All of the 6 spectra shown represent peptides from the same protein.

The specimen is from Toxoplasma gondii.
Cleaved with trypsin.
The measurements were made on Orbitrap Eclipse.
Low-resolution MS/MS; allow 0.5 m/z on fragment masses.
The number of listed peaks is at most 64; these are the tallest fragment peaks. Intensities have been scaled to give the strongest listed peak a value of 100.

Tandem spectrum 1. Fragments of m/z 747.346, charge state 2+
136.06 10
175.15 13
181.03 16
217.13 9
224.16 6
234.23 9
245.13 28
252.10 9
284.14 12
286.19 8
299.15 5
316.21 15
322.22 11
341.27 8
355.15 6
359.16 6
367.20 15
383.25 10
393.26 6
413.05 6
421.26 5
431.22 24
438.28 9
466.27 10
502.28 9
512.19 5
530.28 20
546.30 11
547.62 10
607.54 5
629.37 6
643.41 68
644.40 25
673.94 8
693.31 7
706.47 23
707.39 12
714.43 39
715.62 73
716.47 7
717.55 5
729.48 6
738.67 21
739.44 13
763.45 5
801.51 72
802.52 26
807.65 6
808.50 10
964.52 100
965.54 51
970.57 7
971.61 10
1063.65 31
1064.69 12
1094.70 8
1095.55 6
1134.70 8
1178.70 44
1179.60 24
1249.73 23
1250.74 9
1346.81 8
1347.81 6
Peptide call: M[Oxidation]PADVYSAPGGAWR 0.99
Assignments:
136.06 10 imm Y
175.15 13 y1
181.03 16 unassigned
217.13 9 a2
224.16 6 unassigned
234.23 9 unassigned
245.13 28 b2
252.10 9 unassigned
284.14 12 unassigned
286.19 8 unassigned
299.15 5 b3-NH3
316.21 15 b3
322.22 11 unassigned
341.27 8 unassigned
355.15 6 unassigned
359.16 6 unassigned
367.20 15 unassigned
383.25 10 unassigned
393.26 6 unassigned
413.05 6 unassigned
421.26 5 unassigned
431.22 24 b4
438.28 9 unassigned
466.27 10 unassigned
502.28 9 a5
512.19 5 b5-H2O
530.28 20 b5
546.30 11 y5
547.62 10 unassigned
607.54 5 unassigned
629.37 6 unassigned
643.41 68 y6
644.40 25 y6 isotope
673.94 8 y13^2
693.31 7 b6
706.47 23 unassigned
707.39 12 unassigned
714.43 39 y7
715.62 73 unassigned
716.47 7 unassigned
717.55 5 unassigned
729.48 6 unassigned
738.67 21 precursor-H2O^2
739.44 13 unassigned
763.45 5 b7-NH3
801.51 72 y8
802.52 26 y8 isotope
807.65 6 unassigned
808.50 10 unassigned
964.52 100 y9
965.54 51 y9 isotope
970.57 7 unassigned
971.61 10 unassigned
1063.65 31 y10
1064.69 12 y10 isotope
1094.70 8 unassigned
1095.55 6 unassigned
1134.70 8 unassigned
1178.70 44 y11
1179.60 24 y11 isotope
1249.73 23 y12
1250.74 9 y12 isotope
1346.81 8 y13
1347.81 6 y13 isotope

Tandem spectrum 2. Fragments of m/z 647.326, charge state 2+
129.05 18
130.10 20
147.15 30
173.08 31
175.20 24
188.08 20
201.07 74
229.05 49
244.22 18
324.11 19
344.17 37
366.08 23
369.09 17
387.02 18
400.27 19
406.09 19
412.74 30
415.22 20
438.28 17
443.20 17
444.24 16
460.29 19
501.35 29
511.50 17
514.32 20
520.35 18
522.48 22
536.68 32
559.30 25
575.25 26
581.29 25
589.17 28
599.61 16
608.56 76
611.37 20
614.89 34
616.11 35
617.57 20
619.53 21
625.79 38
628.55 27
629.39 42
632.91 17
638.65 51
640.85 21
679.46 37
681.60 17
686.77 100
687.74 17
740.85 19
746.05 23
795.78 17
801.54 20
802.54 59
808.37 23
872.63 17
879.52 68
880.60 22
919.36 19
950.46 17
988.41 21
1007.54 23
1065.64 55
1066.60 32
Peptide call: VEDAAEAPHGAVK 0.99
Assignments:
129.05 18 y1-H2O
130.10 20 y1-NH3
147.15 30 y1
173.08 31 unassigned
175.20 24 unassigned
188.08 20 unassigned
201.07 74 a2
229.05 49 b2
244.22 18 unassigned
324.11 19 unassigned
344.17 37 b3
366.08 23 unassigned
369.09 17 unassigned
387.02 18 unassigned
400.27 19 unassigned
406.09 19 unassigned
412.74 30 unassigned
415.22 20 b4
438.28 17 unassigned
443.20 17 unassigned
444.24 16 unassigned
460.29 19 unassigned
501.35 29 unassigned
511.50 17 y5
514.32 20 unassigned
520.35 18 unassigned
522.48 22 unassigned
536.68 32 unassigned
559.30 25 unassigned
575.25 26 unassigned
581.29 25 unassigned
589.17 28 unassigned
599.61 16 unassigned
608.56 76 y6
611.37 20 unassigned
614.89 34 unassigned
616.11 35 unassigned
617.57 20 unassigned
619.53 21 unassigned
625.79 38 unassigned
628.55 27 unassigned
629.39 42 unassigned
632.91 17 unassigned
638.65 51 precursor-H2O^2
640.85 21 unassigned
679.46 37 y7
681.60 17 unassigned
686.77 100 unassigned
687.74 17 unassigned
740.85 19 unassigned
746.05 23 unassigned
795.78 17 unassigned
801.54 20 unassigned
802.54 59 unassigned
808.37 23 y8
872.63 17 unassigned
879.52 68 y9
880.60 22 y9 isotope
919.36 19 unassigned
950.46 17 y10
988.41 21 unassigned
1007.54 23 unassigned
1065.64 55 y11
1066.60 32 y11 isotope

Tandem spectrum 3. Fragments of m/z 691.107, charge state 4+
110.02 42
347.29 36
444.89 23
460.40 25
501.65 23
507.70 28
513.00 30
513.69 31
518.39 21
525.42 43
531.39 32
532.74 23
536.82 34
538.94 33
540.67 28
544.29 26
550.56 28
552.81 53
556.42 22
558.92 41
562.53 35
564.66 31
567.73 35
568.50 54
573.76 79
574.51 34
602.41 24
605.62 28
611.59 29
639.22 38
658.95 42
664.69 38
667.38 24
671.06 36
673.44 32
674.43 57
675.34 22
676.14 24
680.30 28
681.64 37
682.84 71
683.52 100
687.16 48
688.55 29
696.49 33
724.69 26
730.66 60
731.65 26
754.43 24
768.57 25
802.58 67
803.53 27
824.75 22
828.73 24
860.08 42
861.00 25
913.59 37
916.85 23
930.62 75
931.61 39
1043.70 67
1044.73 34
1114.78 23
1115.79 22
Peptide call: HQNKGDHAM[Oxidation]KLDQQALQNDLITVK 0.99
Assignments:
110.02 42 imm H
347.29 36 y3
444.89 23 b8^2
460.40 25 y4
501.65 23 unassigned
507.70 28 b13^3
513.00 30 unassigned
513.69 31 unassigned
518.39 21 b9^2
525.42 43 unassigned
531.39 32 unassigned
532.74 23 unassigned
536.82 34 unassigned
538.94 33 unassigned
540.67 28 unassigned
544.29 26 unassigned
550.56 28 unassigned
552.81 53 unassigned
556.42 22 y5-NH3
558.92 41 unassigned
562.53 35 unassigned
564.66 31 unassigned
567.73 35 unassigned
568.50 54 unassigned
573.76 79 unassigned
574.51 34 unassigned
602.41 24 unassigned
605.62 28 unassigned
611.59 29 b16^3
639.22 38 unassigned
658.95 42 unassigned
664.69 38 unassigned
667.38 24 unassigned
671.06 36 unassigned
673.44 32 unassigned
674.43 57 unassigned
675.34 22 unassigned
676.14 24 unassigned
680.30 28 b6
681.64 37 unassigned
682.84 71 unassigned
683.52 100 unassigned
687.16 48 unassigned
688.55 29 y6
696.49 33 b12^2
724.69 26 unassigned
730.66 60 b19^3
731.65 26 unassigned
754.43 24 unassigned
768.57 25 unassigned
802.58 67 y7
803.53 27 y7 isotope
824.75 22 b14^2
828.73 24 unassigned
860.08 42 b15^2
861.00 25 unassigned
913.59 37 unassigned
916.85 23 b16^2
930.62 75 y8
931.61 39 y8 isotope
1043.70 67 y9
1044.73 34 y9 isotope
1114.78 23 y10
1115.79 22 unassigned

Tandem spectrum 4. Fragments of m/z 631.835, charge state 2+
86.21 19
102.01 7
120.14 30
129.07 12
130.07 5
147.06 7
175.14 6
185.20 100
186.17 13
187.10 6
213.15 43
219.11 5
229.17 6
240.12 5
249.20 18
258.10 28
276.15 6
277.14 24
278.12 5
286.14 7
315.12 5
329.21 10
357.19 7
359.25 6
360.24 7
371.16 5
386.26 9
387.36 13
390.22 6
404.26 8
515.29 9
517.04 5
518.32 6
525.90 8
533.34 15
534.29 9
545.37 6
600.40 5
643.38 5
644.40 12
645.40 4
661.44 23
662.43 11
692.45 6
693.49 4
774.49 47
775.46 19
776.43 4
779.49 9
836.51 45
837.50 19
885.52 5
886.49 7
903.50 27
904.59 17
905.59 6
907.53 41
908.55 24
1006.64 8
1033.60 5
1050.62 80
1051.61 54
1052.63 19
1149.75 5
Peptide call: LVFELQEQEK 0.99
Assignments:
86.21 19 unassigned
102.01 7 unassigned
120.14 30 imm F
129.07 12 unassigned
130.07 5 unassigned
147.06 7 y1
175.14 6 unassigned
185.20 100 a2
186.17 13 unassigned
187.10 6 unassigned
213.15 43 b2
219.11 5 unassigned
229.17 6 unassigned
240.12 5 unassigned
249.20 18 unassigned
258.10 28 unassigned
276.15 6 y2
277.14 24 unassigned
278.12 5 unassigned
286.14 7 unassigned
315.12 5 unassigned
329.21 10 unassigned
357.19 7 unassigned
359.25 6 unassigned
360.24 7 b3
371.16 5 unassigned
386.26 9 y3-H2O
387.36 13 y3-NH3
390.22 6 unassigned
404.26 8 y3
515.29 9 y4-H2O
517.04 5 unassigned
518.32 6 unassigned
525.90 8 y8^2
533.34 15 y4
534.29 9 unassigned
545.37 6 unassigned
600.40 5 unassigned
643.38 5 y5-H2O
644.40 12 y5-NH3
645.40 4 y5-NH3 isotope
661.44 23 y5
662.43 11 y5 isotope
692.45 6 unassigned
693.49 4 unassigned
774.49 47 y6
775.46 19 y6 isotope
776.43 4 unassigned
779.49 9 unassigned
836.51 45 unassigned
837.50 19 unassigned
885.52 5 y7-H2O
886.49 7 y7-NH3
903.50 27 y7
904.59 17 y7 isotope
905.59 6 unassigned
907.53 41 unassigned
908.55 24 unassigned
1006.64 8 unassigned
1033.60 5 y8-NH3
1050.62 80 y8
1051.61 54 y8 isotope
1052.63 19 unassigned
1149.75 5 y9

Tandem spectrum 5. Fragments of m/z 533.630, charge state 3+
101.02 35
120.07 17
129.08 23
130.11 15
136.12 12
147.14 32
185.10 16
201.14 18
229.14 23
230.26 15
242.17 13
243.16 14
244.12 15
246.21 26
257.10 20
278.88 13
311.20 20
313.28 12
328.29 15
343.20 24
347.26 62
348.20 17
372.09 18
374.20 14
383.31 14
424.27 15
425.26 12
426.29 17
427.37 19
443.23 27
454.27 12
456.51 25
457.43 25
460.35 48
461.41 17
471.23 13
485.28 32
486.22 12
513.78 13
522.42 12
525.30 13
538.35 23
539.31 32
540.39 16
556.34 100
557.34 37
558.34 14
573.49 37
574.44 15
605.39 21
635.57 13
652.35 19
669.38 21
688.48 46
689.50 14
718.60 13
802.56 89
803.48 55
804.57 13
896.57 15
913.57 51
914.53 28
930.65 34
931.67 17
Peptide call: LDQQALQNDLITVK 0.99
Assignments:
101.02 35 unassigned
120.07 17 unassigned
129.08 23 unassigned
130.11 15 unassigned
136.12 12 unassigned
147.14 32 y1
185.10 16 unassigned
201.14 18 a2
229.14 23 b2
230.26 15 unassigned
242.17 13 unassigned
243.16 14 unassigned
244.12 15 unassigned
246.21 26 y2
257.10 20 unassigned
278.88 13 unassigned
311.20 20 unassigned
313.28 12 unassigned
328.29 15 unassigned
343.20 24 unassigned
347.26 62 y3
348.20 17 unassigned
372.09 18 unassigned
374.20 14 unassigned
383.31 14 unassigned
424.27 15 unassigned
425.26 12 unassigned
426.29 17 unassigned
427.37 19 unassigned
443.23 27 unassigned
454.27 12 unassigned
456.51 25 b8^2
457.43 25 unassigned
460.35 48 y4
461.41 17 y4 isotope
471.23 13 unassigned
485.28 32 b4
486.22 12 b4 isotope
513.78 13 b9^2
522.42 12 y9^2
525.30 13 unassigned
538.35 23 b5-H2O
539.31 32 b5-NH3
540.39 16 unassigned
556.34 100 b5
557.34 37 b5 isotope
558.34 14 unassigned
573.49 37 y5
574.44 15 y5 isotope
605.39 21 unassigned
635.57 13 unassigned
652.35 19 b6-NH3
669.38 21 b6
688.48 46 y6
689.50 14 y6 isotope
718.60 13 unassigned
802.56 89 y7
803.48 55 y7 isotope
804.57 13 unassigned
896.57 15 unassigned
913.57 51 unassigned
914.53 28 unassigned
930.65 34 y8
931.67 17 y8 isotope

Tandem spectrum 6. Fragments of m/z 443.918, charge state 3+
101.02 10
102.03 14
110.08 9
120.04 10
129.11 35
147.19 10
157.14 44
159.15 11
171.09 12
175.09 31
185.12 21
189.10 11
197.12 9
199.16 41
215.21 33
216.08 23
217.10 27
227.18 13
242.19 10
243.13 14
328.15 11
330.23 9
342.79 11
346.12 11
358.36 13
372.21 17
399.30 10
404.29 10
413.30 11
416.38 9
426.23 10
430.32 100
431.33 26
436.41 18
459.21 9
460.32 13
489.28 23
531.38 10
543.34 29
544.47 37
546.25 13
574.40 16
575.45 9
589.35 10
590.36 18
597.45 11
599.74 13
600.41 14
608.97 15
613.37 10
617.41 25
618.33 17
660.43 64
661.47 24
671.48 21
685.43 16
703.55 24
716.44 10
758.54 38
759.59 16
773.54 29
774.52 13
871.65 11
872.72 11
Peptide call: IESELSKIPSAR 0.99
Assignments:
101.02 10 unassigned
102.03 14 unassigned
110.08 9 unassigned
120.04 10 unassigned
129.11 35 unassigned
147.19 10 unassigned
157.14 44 y1-H2O
159.15 11 unassigned
171.09 12 unassigned
175.09 31 y1
185.12 21 unassigned
189.10 11 unassigned
197.12 9 unassigned
199.16 41 unassigned
215.21 33 a2
216.08 23 unassigned
217.10 27 unassigned
227.18 13 unassigned
242.19 10 unassigned
243.13 14 b2
328.15 11 unassigned
330.23 9 b3
342.79 11 unassigned
346.12 11 unassigned
358.36 13 unassigned
372.21 17 unassigned
399.30 10 unassigned
404.29 10 unassigned
413.30 11 y4-NH3
416.38 9 unassigned
426.23 10 unassigned
430.32 100 y4
431.33 26 y4 isotope
436.41 18 y8^2
459.21 9 b4
460.32 13 unassigned
489.28 23 unassigned
531.38 10 unassigned
543.34 29 y5
544.47 37 y10^2
546.25 13 unassigned
574.40 16 unassigned
575.45 9 unassigned
589.35 10 unassigned
590.36 18 unassigned
597.45 11 unassigned
599.74 13 unassigned
600.41 14 unassigned
608.97 15 y11^2
613.37 10 unassigned
617.41 25 unassigned
618.33 17 unassigned
660.43 64 unassigned
661.47 24 unassigned
671.48 21 y6
685.43 16 unassigned
703.55 24 unassigned
716.44 10 unassigned
758.54 38 y7
759.59 16 y7 isotope
773.54 29 unassigned
774.52 13 unassigned
871.65 11 y8
872.72 11 unassigned

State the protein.
Uncharacterized protein (TGME49_258090, S8GBZ2).

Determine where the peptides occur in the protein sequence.
VEDAAEAPHGAVK (83-95), MPADVYSAPGGAWR (260-273), LVFELQEQEK (361-370), HQNKGDHAMKLDQQALQNDLITVK (644-667), LDQQALQNDLITVK (654-667), IESELSKIPSAR (904-915).

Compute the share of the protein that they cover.
covered=73; length=954 residues; coverage=8%